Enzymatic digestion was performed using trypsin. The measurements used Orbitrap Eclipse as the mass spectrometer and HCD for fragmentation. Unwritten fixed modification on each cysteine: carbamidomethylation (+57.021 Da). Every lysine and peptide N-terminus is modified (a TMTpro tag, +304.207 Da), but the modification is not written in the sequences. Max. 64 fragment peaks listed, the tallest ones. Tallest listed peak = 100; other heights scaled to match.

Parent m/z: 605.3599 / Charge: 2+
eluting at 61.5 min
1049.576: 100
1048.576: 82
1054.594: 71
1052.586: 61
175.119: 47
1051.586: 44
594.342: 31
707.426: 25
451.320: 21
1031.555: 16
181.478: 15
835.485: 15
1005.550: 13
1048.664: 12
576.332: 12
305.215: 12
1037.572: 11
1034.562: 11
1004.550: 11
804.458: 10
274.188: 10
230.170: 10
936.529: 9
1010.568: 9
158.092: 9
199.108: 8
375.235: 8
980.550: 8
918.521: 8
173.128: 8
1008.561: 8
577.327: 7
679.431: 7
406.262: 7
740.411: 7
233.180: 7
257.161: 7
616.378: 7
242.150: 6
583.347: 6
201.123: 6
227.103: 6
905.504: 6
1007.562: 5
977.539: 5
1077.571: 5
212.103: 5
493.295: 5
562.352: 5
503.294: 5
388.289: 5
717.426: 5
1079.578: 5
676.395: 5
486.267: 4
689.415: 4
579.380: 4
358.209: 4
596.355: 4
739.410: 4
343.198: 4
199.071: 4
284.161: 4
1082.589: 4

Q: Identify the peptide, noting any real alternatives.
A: TSTLQTVR (very strong)

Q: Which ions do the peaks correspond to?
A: 175.119 is y1, 594.342 is b3, 707.426 is b4, 835.485 is b5, 576.332 is b3-H2O, 305.215 is whole tag, 804.458 is y7, 274.188 is y2, 936.529 is b6, 158.092 is y1-NH3, 375.235 is y3, 918.521 is b6-H2O, 679.431 is a4, 406.262 is b1, 257.161 is y2-NH3, 616.378 is y5, 493.295 is b2, 503.294 is y4, 717.426 is y6, 486.267 is y4-NH3, 689.415 is b4-H2O, 358.209 is y3-NH3, 596.355 is prec-H2O^2+, 343.198 is int(TLQ)

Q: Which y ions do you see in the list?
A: y1, y2, y3, y4, y5, y6 and y7.